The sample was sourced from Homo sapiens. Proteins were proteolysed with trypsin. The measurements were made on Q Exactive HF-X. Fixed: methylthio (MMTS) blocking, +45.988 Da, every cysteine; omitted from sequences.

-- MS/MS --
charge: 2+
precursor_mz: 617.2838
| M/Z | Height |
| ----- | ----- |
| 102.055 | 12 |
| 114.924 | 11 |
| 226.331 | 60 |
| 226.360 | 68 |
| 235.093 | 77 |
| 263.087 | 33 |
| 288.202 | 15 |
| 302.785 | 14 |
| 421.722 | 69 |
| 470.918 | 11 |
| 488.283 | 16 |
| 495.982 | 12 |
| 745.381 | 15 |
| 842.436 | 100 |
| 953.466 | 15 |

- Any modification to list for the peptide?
  No modifications to list.

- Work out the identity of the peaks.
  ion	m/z
y2+ +LR	288.202
y4+ +AE	488.283
y7+ +EGA	745.381
y8+ +P	842.436
y8++	421.722
b2+ +CL	263.087
y9-H2O+	953.466
a2+	235.093
imm E	102.055

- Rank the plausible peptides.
  CLEPEGAAELR
Certainty: 99%